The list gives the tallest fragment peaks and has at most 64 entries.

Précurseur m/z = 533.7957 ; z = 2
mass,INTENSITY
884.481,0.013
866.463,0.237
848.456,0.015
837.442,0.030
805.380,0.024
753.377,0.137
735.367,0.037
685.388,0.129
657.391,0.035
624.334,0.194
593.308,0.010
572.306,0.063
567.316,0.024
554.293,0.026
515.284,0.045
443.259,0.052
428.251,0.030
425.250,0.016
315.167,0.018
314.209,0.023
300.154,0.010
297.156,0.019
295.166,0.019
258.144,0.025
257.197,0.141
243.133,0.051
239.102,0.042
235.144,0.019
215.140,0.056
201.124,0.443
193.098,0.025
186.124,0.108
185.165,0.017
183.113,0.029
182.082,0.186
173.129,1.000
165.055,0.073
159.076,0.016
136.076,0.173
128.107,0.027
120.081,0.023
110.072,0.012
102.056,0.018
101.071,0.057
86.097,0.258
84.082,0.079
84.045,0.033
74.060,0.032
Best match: TVLEGKSGLY
Conf.: firm
Mods: none | Molecular formula: C48H79N11O16 | Calculated monoisotopic mass: 1065.5706 Da | Error: +5.8 ppm | Share of listed intensity explained: 80% | Bond coverage: 6 of 9 | Organism: Homo sapiens | Measured neutral mass: 1065.577 Da | Stretches of unproven order: T1-V2, K6-G8
Peak assignments:
y1: 182.082
y2: 295.166
y5: 567.316
y6: 624.334
y7: 753.377
y8: 866.463
b2: 201.124
b3: 314.209
b9²⁺: 443.259
y7-H2O: 735.367
y8-H2O: 848.456
b2-H2O: 183.113
a1: 74.060
a2: 173.129
internal-GK: 186.124
internal-LE-CO: 215.140
internal-LE: 243.133
internal-SGL: 258.144
internal-EGK-H2O: 297.156
internal-LEG: 300.154
internal-EGK: 315.167
internal-LEGK: 428.251
Imm-E-H2O: 84.045
Imm-K-NH3: 84.082
Imm-L/I: 86.097
Imm-E: 102.056
Imm-Y: 136.076

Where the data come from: The biological source of the sample is Homo sapiens. The sample: extract: MHC class I immunoprecipitated peptides. Take into account that no protease digestion was applied to these peptides. For these measurements the instrument was orbitrap.